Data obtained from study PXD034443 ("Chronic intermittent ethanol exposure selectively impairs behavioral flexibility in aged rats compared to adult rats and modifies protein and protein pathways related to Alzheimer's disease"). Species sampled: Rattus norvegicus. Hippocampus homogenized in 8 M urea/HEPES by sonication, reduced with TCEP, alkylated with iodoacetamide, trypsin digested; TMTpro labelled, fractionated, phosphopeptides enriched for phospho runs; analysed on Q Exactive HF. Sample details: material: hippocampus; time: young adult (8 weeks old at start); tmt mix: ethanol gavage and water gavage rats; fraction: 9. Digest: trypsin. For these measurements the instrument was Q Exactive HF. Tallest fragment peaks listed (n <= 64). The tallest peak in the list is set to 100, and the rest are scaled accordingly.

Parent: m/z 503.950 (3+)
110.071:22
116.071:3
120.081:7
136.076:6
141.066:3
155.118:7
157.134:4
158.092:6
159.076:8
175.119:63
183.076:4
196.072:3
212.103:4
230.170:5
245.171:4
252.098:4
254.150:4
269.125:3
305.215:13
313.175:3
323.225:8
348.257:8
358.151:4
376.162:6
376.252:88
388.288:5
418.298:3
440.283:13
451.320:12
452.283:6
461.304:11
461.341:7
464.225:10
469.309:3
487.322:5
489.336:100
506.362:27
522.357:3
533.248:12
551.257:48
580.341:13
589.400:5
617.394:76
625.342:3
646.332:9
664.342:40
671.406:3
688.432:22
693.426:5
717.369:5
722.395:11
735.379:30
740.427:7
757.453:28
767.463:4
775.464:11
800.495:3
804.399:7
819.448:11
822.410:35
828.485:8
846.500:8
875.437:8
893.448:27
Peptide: [TMTpro]-ALQASALSAW[Dioxidation]R
Confidence in the match: 0.90
Intensity explained: 74%
Bond coverage: 9 of 10
From protein: Fructose-bisphosphate aldolase C (Aldoc, P09117)
Location: 305-315
Observed mass: 1508.828 Da
Peak identities:
- b2, 489.34
- b1, 376.25
- b3, 617.39
- y1, 175.12
- y4, 551.26
- y5, 664.34
- y7, 822.41
- y6, 735.38
- b5-H2O, 757.45
- y8, 893.45
- b4, 688.43
- tag ion, 305.22
- y4-H2O, 533.25
- b5, 775.46
- y3, 464.23
- y5-H2O, 646.33
- a1, 348.26
- b6, 846.50
- y8-H2O, 875.44
- internal-AS, 159.08
- b6-H2O, 828.49
- y7-H2O, 804.40
- a2, 461.34
- y1-NH3, 158.09
- y2-NH3, 376.16
- a3, 589.40
- y6-H2O, 717.37
- internal-AS-H2O, 141.07
- b4-NH3, 671.41